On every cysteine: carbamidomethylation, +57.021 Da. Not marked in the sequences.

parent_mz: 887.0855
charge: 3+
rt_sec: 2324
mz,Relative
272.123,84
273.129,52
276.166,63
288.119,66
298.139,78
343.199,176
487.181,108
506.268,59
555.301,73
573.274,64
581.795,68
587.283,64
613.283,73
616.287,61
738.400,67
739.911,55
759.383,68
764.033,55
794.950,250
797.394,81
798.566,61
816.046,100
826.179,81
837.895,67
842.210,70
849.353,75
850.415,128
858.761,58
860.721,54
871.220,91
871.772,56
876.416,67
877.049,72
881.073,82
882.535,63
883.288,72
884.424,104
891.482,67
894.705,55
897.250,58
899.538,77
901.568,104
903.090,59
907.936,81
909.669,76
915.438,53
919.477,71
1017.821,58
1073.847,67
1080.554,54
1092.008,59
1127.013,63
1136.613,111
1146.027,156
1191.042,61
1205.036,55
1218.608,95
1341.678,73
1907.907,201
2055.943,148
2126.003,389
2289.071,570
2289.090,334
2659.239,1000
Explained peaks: y2 +TR 276.166, y8 884.424, y17 1907.907, y19 +AF 2126.003, y20 +Y 2289.071, b3 +VDG 272.123, b6-H2O 587.283, b17-H2O++ 907.936, precursor-H2O+++ 881.073, precursor 2659.239
Peptide matches: {"VDGVYAFPHPFGCSQLGDDLAHTR": "fairly high, 90%"}
Modified residues: only the fixed ones
Formula: C118H171N33O36S
Theoretical neutral mass: 2658.2285 Da
Precursor error: +2.3 ppm
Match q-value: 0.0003
From protein: Altronate dehydratase (uxaA, A0A0H3C6Y0)
Residues: 161-184
Observed mass: 2658.235 Da

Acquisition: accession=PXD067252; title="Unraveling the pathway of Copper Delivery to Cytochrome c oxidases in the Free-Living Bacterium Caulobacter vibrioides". This sample is of Caulobacter vibrioides NA1000 origin. The study examines how Caulobacter vibrioides delivers copper to its aa3-type and cbb3-type cytochrome c oxidases, including the roles of the FixI ATPase, the PccA chaperone, CtaG and the outer membrane receptor TccA. Label-free proteomics compared whole-cell proteomes of wild type and Cu-trafficking or oxidase mutants, and of cells grown aerobically or microaerobically in PYE medium. Recorded for this sample: strain: NA1000; material: whole cells. For digestion, trypsin was used. The data come from timsTOF Pro.